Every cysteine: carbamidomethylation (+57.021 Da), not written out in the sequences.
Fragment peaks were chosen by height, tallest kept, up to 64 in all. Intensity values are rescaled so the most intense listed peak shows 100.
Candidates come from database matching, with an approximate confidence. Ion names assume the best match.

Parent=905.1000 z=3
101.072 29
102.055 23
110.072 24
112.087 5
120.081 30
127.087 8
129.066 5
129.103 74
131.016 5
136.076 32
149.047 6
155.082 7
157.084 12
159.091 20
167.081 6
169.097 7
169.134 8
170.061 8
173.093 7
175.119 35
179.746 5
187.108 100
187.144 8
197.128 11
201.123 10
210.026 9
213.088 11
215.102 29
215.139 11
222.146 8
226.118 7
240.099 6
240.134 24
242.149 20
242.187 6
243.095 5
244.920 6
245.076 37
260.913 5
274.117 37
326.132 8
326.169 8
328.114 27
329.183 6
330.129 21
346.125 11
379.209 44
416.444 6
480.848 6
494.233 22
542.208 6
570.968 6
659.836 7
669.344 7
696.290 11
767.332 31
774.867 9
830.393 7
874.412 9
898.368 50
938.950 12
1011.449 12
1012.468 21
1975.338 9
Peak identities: y1 = 175.119, y3 = 379.209, y4 = 494.233, y6 = 696.290, y7 = 767.332, y8 = 898.368, y9 = 1011.449, b2 = 215.102, b3 = 330.129, b5-18 = 542.208, a2 = 187.108, int DET-18 = 328.114, int DET = 346.125, immonium Q = 101.072, immonium E = 102.055, immonium R-17 = 112.087, immonium F = 120.081, immonium W = 159.091
Proposed peptides:
- DVDETISWIKEKEQLMASDDFGR with an M+1 precursor, 90%
Elemental formula: C117H182N30O42S
Theoretical neutral mass: 2711.2749 Da
Cleavages seen: 9 of 22
From protein: Spectrin alpha chain, non-erythrocytic 1 (SPTAN1, Q13813)
Order not fixed by the main ion series: D1-V2, E4-Q14, S18-D19, F21-G22

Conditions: The sample was obtained from Homo sapiens. Recorded for this sample: material: peripheral blood mononuclear cells; treatment: untreated control; extract: nuclear proteins; method: Q Exactive LC-MS/MS. Digested with trypsin. Which fragmentation method? HCD.